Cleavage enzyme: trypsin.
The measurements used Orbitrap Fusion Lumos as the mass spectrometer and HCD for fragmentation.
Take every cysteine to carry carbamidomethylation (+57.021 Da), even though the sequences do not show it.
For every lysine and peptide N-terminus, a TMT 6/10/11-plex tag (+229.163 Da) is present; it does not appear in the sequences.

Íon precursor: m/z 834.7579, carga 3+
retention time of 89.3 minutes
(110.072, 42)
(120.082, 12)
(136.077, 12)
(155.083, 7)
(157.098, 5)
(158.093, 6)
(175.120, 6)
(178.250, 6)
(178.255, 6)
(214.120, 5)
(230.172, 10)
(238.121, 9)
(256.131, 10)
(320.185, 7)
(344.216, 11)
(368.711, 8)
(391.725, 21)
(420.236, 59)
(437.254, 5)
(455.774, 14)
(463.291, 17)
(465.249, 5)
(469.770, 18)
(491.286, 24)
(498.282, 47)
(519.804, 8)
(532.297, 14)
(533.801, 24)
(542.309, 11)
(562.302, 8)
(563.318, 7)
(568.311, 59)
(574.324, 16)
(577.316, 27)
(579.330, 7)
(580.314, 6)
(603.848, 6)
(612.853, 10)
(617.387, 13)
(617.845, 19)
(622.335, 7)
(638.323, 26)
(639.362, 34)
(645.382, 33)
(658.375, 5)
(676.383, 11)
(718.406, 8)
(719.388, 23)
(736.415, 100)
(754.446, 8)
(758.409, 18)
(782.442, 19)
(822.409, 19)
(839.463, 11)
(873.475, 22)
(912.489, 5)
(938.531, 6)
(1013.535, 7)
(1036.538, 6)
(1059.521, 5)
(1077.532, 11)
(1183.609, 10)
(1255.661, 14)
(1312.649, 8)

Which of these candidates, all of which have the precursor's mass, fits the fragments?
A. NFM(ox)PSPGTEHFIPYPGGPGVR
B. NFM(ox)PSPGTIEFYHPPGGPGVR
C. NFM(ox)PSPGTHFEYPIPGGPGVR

The answer is B.

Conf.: 0.99
Matched peaks: 110.072 [imm. H], 120.082 [imm. F], 136.077 [imm. Y], 155.083 [internal PG], 157.098 [internal GV], 158.093 [y1-NH3], 175.120 [y1], 230.172 [whole tag], 238.121 [internal PGT-H2O], 256.131 [internal PGT], 320.185 [y7++], 344.216 [b1], 368.711 [y8++], 463.291 [a2], 465.249 [internal PGGPGV], 491.286 [b2], 542.309 [y6], 574.324 [b3-CH4SO], 622.335 [y7-NH3], 638.323 [b3], 639.362 [y7], 719.388 [y8-NH3], 736.415 [y8], 758.409 [b5-CH4SO], 822.409 [b5], 873.475 [y9], 912.489 [b7-CH4SO], 1013.535 [b8-CH4SO], 1036.538 [y10], 1059.521 [b8-H2O], 1077.532 [b8], 1183.609 [y11], 1255.661 [b10-CH4SO], 1312.649 [y12]